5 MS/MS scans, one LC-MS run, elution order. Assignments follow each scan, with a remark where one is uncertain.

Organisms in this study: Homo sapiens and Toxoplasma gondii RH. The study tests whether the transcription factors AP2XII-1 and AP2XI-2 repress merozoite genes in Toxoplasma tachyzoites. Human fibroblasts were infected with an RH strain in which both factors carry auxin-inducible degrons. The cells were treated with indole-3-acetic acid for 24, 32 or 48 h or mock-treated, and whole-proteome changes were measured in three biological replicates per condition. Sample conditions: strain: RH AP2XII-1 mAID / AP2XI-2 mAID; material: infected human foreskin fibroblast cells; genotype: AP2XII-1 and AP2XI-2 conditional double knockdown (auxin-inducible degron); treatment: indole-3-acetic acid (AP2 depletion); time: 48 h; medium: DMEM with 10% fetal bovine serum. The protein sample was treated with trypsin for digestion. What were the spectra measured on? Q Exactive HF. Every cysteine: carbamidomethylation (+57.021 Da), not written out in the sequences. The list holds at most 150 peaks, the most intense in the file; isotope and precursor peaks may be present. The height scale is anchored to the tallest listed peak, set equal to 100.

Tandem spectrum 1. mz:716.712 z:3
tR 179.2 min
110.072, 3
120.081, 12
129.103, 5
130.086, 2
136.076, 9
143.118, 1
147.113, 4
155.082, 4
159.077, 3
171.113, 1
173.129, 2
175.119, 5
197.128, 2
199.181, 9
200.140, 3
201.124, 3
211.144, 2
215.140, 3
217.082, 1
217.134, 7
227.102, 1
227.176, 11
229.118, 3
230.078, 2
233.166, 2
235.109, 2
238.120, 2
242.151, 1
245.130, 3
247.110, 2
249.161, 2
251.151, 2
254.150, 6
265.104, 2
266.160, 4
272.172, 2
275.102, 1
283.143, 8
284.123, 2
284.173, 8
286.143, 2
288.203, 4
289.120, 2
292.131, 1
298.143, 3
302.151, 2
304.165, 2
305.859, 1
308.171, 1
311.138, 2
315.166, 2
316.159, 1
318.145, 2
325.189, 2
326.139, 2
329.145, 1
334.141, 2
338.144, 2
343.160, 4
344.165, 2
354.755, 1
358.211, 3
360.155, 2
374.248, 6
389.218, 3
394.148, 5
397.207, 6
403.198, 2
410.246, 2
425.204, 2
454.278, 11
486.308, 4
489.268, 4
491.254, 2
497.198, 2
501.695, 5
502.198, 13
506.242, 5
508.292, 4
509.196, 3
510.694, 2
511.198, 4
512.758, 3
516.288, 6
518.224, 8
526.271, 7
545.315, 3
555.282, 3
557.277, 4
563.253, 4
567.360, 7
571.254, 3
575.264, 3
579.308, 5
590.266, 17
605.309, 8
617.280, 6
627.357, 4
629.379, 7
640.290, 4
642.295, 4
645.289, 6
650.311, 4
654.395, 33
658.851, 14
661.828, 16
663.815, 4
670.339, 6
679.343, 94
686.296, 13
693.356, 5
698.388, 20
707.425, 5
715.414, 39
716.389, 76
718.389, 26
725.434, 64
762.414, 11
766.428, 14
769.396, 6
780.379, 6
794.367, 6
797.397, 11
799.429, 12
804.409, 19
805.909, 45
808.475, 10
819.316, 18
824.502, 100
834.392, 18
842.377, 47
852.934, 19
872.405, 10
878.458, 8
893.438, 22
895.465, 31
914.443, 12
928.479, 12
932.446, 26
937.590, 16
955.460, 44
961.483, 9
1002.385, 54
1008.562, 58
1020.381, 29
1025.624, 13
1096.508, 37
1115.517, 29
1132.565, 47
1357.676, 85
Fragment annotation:
- 120.081: immonium F
- 129.103: y1-H2O+
- 130.086: y1-NH3+
- 136.076: immonium Y
- 147.113: y1+
- 199.181: a2+
- 227.176: b2+
- 254.150: PGV internal
- 283.143: PQG internal
- 318.145: YPG internal
- 325.189: VPQ internal
- 334.141: GFE internal
- 358.211: y3+
- 374.248: b3+
- 486.308: y4+
- 670.339: y12-H2O++
- 679.343: y12++
- 698.388: y6+
- 797.397: y15-NH3++
- 799.429: y7+
- 805.909: y15++
- 895.465: b16++
- 928.479: y8+
- 1132.565: y10+
- 1357.676: y12+
Assignment: LLFYPGVPQGFETPDKNPK at M+1 (almost certain, 99%)
Theoretical neutral mass: 2146.1099 Da
Observed mass: 2147.114 Da (M+1 peak)

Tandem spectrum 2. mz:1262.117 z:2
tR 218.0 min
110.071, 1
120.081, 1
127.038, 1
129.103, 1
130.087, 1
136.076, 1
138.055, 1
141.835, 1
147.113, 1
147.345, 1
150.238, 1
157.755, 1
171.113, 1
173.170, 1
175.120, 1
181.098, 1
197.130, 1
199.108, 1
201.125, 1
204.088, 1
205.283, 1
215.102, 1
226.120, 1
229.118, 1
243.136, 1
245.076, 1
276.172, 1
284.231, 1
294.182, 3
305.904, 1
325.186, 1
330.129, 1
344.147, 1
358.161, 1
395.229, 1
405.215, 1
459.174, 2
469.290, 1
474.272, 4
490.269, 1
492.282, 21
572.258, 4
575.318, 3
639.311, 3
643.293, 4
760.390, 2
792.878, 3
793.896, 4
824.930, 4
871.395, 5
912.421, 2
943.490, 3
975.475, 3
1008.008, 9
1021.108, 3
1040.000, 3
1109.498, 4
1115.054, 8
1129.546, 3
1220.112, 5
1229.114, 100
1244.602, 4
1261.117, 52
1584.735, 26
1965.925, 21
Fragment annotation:
- 120.081: immonium F
- 129.103: y1-H2O+
- 130.087: y1-NH3+
- 147.113: y1+
- 201.125: a2+
- 229.118: b2+
- 276.172: y2-H2O+
- 294.182: y2+
- 330.129: DVD internal
- 344.147: VDE internal
- 358.161: DEL internal
- 395.229: y3+
- 459.174: DVDE internal
- 474.272: y4-H2O+
- 492.282: y4+
- 572.258: b5+
- 575.318: y5-CH4SO+
- 639.311: y5+
- 792.878: b14++
- 871.395: b8+
- 943.490: y17-CH4SO++
- 975.475: y17++
- 1008.008: y18-CH4SO++
- 1040.000: y18++
- 1229.114: prec-CH4SO++
- 1584.735: b14+
- 1965.925: b18-CH4SO+
Assignment: IDVDELADVAEREEINAM(+15.99)PTFK at M+2 (highly likely, 90%)
Theoretical neutral mass: 2520.2054 Da
Observed mass: 2522.219 Da (M+2 peak)

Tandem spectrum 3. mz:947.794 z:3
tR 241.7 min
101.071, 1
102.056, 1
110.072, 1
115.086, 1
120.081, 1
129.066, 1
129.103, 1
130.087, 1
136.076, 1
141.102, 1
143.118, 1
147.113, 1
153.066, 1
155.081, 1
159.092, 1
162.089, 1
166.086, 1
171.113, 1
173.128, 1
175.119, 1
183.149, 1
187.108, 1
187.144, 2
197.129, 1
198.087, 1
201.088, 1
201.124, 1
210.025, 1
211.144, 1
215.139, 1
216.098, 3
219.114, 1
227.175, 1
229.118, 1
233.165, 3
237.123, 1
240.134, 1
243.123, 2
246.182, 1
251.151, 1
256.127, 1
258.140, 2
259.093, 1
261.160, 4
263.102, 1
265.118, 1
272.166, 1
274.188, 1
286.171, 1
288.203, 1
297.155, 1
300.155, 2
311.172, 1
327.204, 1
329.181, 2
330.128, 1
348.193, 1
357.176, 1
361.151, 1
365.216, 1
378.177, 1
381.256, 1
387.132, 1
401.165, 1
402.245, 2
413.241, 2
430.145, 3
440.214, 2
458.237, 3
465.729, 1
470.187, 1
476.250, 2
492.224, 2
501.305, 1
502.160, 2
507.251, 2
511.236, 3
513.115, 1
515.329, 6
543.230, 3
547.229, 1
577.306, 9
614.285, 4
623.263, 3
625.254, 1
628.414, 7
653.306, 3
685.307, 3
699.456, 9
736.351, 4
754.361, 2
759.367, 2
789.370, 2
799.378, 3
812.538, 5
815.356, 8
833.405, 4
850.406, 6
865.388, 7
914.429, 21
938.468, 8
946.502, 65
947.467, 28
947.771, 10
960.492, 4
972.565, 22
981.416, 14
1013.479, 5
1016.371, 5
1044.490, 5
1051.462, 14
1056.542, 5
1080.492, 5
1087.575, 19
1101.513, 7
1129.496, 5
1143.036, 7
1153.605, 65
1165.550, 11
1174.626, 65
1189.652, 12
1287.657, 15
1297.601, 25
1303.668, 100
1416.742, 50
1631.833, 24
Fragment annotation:
- 110.072: immonium H
- 120.081: immonium F
- 129.103: y1-H2O+
- 130.087: y1-NH3+
- 147.113: y1+
- 187.108: y2-NH3+
- 251.151: y5++
- 286.171: y3-NH3+
- 470.187: b5-CH4SO+
- 501.305: y5+
- 577.306: y11++
- 815.356: b8+
- 914.429: b9+
- 1013.479: b10+
- 1056.542: y10+
- 1153.605: y11+
Assignment: DPSM(+15.99)SPLAVVDDAVSSVPPSSHFPTVGK at M+2 (about even, 60%)
Observed mass: 2840.360 Da (M+2 peak)

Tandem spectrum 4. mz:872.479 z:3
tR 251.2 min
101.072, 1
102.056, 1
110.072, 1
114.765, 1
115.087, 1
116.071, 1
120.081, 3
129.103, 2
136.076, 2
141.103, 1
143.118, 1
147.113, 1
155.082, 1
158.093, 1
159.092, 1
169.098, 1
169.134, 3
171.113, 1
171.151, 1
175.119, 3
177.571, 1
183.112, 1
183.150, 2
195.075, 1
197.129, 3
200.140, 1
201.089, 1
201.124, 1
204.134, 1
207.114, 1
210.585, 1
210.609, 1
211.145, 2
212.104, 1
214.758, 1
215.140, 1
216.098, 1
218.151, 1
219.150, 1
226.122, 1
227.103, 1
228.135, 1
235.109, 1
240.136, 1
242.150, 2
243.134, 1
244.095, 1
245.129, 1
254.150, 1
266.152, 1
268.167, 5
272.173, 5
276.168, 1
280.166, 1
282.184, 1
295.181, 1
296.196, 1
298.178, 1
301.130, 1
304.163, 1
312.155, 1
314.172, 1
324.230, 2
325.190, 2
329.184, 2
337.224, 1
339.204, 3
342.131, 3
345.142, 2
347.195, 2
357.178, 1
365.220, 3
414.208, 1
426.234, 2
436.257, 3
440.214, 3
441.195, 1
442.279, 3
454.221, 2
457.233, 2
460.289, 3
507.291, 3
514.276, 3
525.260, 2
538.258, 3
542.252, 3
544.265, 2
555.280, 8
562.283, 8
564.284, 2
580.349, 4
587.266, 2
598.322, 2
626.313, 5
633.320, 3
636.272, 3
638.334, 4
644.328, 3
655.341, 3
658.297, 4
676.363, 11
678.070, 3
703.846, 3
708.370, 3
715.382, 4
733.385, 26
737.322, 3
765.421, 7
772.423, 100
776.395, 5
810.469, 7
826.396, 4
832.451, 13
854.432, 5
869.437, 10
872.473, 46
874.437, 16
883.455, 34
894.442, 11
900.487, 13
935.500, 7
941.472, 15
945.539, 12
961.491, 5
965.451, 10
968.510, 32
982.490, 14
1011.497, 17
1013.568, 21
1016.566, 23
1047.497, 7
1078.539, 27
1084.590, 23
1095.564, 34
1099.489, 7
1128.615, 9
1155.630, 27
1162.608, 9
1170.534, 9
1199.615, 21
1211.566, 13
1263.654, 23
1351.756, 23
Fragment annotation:
- 101.072: immonium Q
- 102.056: immonium E
- 129.103: y1-H2O+
- 141.103: PA-CO internal
- 143.118: VA-CO internal
- 147.113: y1+
- 169.098: PA internal
- 169.134: PV-CO internal
- 171.113: VA internal
- 183.150: PL-CO internal
- 197.129: PV internal
- 200.140: y2-H2O+
- 201.089: EA internal
- 201.124: y2-NH3+
- 211.145: PL internal
- 212.104: NP internal
- 215.140: TL internal
- 216.098: a3+
- 218.151: y2+
- 242.150: LQ internal
- 243.134: LE internal
- 244.095: b3+
- 266.152: PAP internal
- 268.167: APV internal
- 280.166: PLS-H2O internal
- 282.184: LPA internal
- 298.178: PLS internal
- 314.172: LEA internal
- 324.230: PLL internal
- 325.190: NPL internal
- 329.184: y3-H2O+
- 339.204: LQP internal
- 345.142: b4+
- 347.195: y3+
- 365.220: PAPV internal
- 426.234: QPLS internal
- 436.257: PAPVA internal
- 440.214: b5-H2O+
- 457.233: y4-H2O+
- 507.291: y9++
- 544.265: y5-H2O+
- 555.280: PLSQE internal
- 562.283: y5+
- 580.349: PVAALQ internal
- 587.266: b6+
- 626.313: PLSQEA internal
- 658.297: b7+
- 772.423: y7+
- 883.455: y8-NH3+
- 900.487: y8+
- 965.451: b10-NH3+
- 982.490: b10+
- 1013.568: y9+
- 1078.539: b11-NH3+
- 1084.590: y10+
- 1095.564: b11+
- 1155.630: y11+
- 1263.654: b13+
- 1351.756: y13+
Assignment: GGETLEANPLLPAPVAALQPLSQEAK at M+1 (almost certain, 99%)
Theoretical neutral mass: 2613.4014 Da
Observed mass: 2614.415 Da (M+1 peak)

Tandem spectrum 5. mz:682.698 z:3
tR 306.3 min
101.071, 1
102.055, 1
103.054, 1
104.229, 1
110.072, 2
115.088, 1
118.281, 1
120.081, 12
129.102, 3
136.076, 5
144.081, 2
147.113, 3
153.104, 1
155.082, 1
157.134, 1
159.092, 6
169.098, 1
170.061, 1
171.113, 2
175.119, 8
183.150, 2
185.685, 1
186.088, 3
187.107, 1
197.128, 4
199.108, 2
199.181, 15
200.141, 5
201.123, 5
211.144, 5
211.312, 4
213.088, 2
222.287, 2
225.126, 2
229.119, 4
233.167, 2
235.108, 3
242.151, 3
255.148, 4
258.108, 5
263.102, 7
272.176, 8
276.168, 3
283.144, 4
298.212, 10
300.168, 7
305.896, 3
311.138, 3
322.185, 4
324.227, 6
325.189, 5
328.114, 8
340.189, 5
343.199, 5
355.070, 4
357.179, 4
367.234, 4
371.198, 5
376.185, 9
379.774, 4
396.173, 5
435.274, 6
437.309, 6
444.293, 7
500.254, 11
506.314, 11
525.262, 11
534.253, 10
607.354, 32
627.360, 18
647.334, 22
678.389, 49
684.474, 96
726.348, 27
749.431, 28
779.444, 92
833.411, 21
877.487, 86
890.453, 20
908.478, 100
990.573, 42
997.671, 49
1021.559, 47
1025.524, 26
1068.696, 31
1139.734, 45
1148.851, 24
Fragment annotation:
- 101.071: immonium Q
- 102.055: immonium E
- 120.081: immonium F
- 159.092: immonium W
- 175.119: y1+
- 272.176: a2+
- 300.168: b2+
- 322.185: y2+
- 435.274: y3+
- 500.254: b4+
- 506.314: y4+
- 525.262: PELGQ internal
- 607.354: y5+
- 678.389: y6+
- 726.348: b6+
- 779.444: y7+
- 908.478: y8+
- 1021.559: y9+
Assignment: WLAEPELGQLETATALFR at M+1 (almost certain, 99%)
Theoretical neutral mass: 2044.0629 Da
Observed mass: 2045.072 Da (M+1 peak)